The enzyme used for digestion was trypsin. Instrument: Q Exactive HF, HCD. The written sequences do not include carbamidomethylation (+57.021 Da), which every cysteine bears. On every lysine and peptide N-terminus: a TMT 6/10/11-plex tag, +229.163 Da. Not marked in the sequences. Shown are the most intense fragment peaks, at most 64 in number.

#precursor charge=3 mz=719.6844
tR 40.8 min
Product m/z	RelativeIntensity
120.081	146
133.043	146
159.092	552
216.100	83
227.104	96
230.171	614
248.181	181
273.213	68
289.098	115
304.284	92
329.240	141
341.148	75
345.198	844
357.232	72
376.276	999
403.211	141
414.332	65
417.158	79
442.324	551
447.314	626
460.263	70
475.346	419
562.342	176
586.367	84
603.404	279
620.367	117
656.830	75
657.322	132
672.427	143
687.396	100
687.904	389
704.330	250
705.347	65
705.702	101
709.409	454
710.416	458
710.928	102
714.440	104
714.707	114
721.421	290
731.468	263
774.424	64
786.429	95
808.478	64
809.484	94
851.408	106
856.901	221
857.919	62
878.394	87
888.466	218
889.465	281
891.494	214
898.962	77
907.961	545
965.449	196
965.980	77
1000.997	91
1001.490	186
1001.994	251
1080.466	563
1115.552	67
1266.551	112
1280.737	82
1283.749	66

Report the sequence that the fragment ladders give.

The neutral mass of the precursor (m/z 719.6844, 3+) is 2156.031 Da.

Reading the y ions from the C-terminus, with water plus a proton (19.018) as the start:
y1 376.276: +357.258 = K(+229.16)
y2 475.346: +99.070 = V
y3 603.404: +128.058 = Q
y4 731.468: +128.064 = Q
y5 891.494: +160.026 = C(+57.02)
How far from the last y ion to MH+? 1265.54 = an unresolved gap

Reading from the N-terminal end, the b series starts at a proton (1.007):
b2 460.263: +459.256 = perhaps E + T, or M + V, after taking off the terminal +229.16 (order unknown)
b4 704.330: +244.067 = perhaps D + E (order unknown)
b5 851.408: +147.078 = F
b6 965.449: +114.041 = N
b7 1080.466: +115.017 = D
b8 1266.551: +186.085 = W

Together the steps give (459.256 Da)(244.067 Da)FNDWCQQVK, with each open stretch written as its mass.

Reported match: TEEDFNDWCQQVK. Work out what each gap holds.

(tmt)-TE weighs 459.253, for the gap of 459.256.
ED weighs 244.070, for the gap of 244.067.
Calculated mass 2156.025 Da; observed 2156.031 Da.

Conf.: 0.99
Matched peaks:
* 120.081 = imm. F
* 133.043 = imm. C(cam)
* 159.092 = imm. W
* 230.171 = tag ion
* 376.276 = y1
* 417.158 = internal-CQQ
* 460.263 = b2
* 475.346 = y2
* 586.367 = y3-NH3
* 603.404 = y3
* 704.330 = b4
* 714.440 = y4-NH3
* 731.468 = y4
* 851.408 = b5
* 891.494 = y5
* 965.449 = b6
* 1080.466 = b7
* 1266.551 = b8